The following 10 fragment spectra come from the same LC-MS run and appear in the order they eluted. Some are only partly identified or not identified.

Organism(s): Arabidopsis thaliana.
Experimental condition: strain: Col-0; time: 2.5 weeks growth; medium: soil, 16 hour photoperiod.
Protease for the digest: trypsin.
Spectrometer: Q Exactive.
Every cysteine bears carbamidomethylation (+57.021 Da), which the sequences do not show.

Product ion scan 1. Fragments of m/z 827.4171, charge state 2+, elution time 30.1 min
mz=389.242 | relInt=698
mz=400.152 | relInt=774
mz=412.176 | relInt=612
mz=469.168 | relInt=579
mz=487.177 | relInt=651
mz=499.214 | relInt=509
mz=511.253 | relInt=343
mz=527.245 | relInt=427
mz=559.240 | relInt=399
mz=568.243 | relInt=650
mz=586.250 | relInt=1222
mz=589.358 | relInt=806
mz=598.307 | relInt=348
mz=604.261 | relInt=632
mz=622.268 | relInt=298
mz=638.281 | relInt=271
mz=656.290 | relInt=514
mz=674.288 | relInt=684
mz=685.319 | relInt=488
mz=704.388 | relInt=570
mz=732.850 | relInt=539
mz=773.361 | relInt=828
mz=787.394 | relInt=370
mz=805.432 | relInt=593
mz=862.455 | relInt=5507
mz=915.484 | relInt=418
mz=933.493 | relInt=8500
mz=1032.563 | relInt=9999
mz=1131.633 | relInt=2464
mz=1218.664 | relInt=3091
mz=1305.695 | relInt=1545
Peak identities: -
Top candidate: no peptide assigned

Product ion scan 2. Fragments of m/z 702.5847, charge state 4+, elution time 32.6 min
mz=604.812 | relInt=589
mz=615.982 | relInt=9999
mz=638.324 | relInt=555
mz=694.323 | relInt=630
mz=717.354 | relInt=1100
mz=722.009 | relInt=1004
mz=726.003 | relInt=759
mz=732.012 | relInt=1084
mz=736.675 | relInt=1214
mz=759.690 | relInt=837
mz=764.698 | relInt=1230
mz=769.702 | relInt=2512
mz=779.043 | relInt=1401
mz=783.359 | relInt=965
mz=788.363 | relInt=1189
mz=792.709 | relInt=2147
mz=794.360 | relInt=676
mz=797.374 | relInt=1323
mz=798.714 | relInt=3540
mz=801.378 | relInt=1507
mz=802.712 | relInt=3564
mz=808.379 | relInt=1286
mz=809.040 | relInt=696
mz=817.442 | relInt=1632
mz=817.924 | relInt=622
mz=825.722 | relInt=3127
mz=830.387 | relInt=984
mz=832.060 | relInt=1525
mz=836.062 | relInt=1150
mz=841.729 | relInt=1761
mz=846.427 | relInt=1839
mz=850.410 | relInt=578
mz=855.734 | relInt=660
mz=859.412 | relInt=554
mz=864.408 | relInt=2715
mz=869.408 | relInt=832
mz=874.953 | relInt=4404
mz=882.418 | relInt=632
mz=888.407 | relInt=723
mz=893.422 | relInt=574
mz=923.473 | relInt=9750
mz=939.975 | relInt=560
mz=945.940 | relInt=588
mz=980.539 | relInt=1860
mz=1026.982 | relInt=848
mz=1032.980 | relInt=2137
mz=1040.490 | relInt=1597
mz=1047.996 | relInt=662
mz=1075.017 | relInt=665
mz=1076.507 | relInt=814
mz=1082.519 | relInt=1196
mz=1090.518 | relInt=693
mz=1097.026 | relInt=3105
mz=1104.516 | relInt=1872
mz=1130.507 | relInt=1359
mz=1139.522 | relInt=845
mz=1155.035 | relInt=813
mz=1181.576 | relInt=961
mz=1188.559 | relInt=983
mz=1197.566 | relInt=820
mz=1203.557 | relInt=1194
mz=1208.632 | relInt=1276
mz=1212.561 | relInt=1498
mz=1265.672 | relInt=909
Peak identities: -
Top candidate: unassigned

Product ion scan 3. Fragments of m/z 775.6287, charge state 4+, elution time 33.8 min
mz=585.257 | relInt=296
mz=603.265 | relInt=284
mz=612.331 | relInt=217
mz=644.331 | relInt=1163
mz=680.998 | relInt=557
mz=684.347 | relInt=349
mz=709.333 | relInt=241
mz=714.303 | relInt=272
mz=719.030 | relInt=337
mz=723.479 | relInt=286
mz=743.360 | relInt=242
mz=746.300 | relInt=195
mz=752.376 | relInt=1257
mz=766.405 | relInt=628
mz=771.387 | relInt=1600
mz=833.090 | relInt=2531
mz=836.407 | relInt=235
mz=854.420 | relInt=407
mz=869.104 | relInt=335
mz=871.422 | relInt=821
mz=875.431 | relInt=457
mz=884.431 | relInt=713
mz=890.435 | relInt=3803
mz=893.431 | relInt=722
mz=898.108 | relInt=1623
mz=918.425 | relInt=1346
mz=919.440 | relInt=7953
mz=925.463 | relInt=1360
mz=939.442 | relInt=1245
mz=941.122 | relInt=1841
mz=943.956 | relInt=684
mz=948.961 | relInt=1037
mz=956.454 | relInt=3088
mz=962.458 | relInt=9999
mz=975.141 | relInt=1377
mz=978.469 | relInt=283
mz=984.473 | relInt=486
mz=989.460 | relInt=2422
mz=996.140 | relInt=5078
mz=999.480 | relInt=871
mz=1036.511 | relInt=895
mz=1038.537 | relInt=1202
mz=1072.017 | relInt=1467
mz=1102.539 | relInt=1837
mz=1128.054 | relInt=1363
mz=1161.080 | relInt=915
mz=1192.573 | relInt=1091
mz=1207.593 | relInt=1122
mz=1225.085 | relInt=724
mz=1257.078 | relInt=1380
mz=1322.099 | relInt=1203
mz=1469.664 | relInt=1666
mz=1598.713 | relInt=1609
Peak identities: 684.35 y(6), 771.39 y(7), 918.43 y(8), 989.46 y(9), 1102.54 y(10), 644.33 y(12)^2, 681.00 y(18)^3, 1128.05 y(20)^2, 752.38 y(20)^3, 1192.57 y(21)^2, 833.09 y(22)^3, 871.42 y(23)^3, 890.44 y(24)^3, 919.44 y(25)^3, 962.46 y(26)^3, 996.14 y(27)^3, 603.27 b(6), 999.48 b(18)^2, 854.42 y(8)-CH4SO, 925.46 y(9)-CH4SO, 612.33 y(12)-CH4SO^2, 585.26 b(6)-H2O
Top candidate: LTESGDIETIGRYDFDGKLAM[Oxidation]SMTAHPK
Probability correct: 95%
Not ruled out: LTESGDIETIGRYDFDGKLAMSM[Oxidation]TAHPK, 5%
Modified residues: oxidation on M21
Matched intensity: 62%
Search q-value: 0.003
Stretches of unproven order: T9-I10, G11-D16, G17-K18, M23-K28

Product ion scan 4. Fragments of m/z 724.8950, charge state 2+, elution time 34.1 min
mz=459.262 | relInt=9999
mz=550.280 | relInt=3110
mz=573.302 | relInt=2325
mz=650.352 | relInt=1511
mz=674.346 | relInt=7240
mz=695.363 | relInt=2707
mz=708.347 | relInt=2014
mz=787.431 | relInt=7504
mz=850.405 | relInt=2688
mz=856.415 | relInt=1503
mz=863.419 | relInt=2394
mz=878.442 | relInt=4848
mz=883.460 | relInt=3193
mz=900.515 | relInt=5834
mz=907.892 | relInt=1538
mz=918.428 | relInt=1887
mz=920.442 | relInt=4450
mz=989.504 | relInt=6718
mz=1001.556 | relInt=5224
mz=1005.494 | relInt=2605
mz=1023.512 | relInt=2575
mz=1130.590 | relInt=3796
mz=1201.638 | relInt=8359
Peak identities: -
Top candidate: unassigned

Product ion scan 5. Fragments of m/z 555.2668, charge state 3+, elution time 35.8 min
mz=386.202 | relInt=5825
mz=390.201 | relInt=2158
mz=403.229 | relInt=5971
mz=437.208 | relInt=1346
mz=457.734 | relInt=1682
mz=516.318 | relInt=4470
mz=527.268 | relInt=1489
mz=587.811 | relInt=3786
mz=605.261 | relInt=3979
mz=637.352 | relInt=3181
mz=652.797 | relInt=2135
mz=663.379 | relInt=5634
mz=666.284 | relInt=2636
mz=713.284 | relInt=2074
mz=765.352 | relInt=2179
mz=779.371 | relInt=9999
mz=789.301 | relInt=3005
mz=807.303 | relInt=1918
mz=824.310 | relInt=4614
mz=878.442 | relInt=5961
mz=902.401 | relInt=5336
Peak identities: -
Top candidate: unidentified

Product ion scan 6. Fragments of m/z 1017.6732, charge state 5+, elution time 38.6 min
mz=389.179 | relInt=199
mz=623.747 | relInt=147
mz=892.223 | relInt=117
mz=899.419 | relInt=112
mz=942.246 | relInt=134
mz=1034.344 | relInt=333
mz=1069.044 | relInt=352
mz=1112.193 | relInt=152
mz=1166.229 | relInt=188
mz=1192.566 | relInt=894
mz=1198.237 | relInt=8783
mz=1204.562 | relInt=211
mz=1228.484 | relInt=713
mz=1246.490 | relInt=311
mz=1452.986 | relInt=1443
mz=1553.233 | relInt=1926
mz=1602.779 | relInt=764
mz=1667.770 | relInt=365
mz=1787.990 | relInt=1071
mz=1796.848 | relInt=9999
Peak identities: -
Top candidate: none found

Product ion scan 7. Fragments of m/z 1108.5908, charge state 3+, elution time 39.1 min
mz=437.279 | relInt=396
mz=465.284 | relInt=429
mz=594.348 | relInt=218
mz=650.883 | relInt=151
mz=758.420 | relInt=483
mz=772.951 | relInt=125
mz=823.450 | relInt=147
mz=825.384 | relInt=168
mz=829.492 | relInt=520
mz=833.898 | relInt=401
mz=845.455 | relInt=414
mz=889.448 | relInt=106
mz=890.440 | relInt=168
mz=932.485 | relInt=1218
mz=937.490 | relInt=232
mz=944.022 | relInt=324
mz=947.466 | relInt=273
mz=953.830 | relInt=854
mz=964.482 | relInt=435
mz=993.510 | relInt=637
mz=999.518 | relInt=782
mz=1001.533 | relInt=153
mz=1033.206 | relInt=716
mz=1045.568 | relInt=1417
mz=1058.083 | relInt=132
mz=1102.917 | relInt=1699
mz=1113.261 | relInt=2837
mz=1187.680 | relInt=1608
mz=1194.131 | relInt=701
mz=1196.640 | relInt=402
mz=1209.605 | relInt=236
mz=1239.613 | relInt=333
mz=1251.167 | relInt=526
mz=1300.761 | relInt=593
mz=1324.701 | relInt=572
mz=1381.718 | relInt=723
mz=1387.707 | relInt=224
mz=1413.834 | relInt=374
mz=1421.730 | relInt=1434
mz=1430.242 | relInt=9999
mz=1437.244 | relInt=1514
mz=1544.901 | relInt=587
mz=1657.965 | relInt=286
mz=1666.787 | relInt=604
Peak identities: 1544.90 y(13), 772.95 y(13)^2, 1657.97 y(14), 829.49 y(14)^2, 1666.79 b(16), 1102.92 p-NH3^3
Top candidate: SLPVDSANQNPVSEIDLELVTEAATWLRKK
Probability correct: 60%
Not ruled out: another sequence or form, 40%

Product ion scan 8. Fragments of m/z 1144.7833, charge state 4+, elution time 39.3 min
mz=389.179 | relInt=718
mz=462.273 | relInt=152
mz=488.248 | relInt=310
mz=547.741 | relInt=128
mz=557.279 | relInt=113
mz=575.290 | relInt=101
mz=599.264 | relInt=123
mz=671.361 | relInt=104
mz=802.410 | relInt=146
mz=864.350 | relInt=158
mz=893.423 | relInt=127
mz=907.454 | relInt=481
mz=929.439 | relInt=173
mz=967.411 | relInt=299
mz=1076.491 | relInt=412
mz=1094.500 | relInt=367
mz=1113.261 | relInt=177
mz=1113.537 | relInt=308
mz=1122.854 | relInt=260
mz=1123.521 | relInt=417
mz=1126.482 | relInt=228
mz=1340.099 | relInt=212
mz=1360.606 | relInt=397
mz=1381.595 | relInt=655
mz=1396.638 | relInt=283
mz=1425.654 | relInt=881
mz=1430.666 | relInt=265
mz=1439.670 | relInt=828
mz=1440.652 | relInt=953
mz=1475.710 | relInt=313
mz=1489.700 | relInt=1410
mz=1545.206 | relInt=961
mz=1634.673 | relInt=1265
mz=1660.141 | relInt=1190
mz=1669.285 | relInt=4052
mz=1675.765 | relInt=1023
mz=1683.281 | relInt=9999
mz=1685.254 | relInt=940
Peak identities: -
Top candidate: not identified

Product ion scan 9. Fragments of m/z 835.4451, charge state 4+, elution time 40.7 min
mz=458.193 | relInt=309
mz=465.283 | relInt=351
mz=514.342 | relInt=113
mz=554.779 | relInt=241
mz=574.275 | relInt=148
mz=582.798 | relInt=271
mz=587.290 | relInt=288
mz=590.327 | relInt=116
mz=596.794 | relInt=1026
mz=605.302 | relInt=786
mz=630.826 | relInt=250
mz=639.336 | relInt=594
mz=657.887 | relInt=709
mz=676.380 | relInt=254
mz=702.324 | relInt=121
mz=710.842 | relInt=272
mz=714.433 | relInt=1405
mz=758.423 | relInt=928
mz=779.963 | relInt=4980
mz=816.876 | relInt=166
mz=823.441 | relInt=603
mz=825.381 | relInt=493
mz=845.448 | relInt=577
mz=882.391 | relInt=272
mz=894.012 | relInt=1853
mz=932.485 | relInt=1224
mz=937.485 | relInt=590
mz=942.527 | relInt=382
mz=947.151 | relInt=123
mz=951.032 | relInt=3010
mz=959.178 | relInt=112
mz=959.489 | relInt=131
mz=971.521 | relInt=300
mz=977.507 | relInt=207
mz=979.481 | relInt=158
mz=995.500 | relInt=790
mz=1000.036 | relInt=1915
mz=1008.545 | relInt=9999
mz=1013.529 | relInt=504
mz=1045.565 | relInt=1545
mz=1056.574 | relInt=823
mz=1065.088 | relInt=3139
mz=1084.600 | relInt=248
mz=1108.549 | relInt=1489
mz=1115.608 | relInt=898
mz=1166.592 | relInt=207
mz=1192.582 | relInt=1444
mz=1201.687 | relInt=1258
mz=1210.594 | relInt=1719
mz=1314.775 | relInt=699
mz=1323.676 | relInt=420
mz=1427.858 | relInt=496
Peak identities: -
Top candidate: unknown

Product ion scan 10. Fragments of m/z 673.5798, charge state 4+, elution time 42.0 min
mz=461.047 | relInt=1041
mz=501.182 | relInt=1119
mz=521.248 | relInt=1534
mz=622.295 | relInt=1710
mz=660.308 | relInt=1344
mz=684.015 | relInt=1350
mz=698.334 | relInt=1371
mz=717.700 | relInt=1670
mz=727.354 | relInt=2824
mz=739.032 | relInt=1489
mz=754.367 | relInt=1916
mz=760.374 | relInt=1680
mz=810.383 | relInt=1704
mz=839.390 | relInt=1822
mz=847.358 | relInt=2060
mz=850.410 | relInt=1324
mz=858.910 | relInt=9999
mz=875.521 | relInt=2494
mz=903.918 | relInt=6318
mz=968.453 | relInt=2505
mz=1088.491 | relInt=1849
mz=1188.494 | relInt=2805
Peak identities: -
Top candidate: unidentified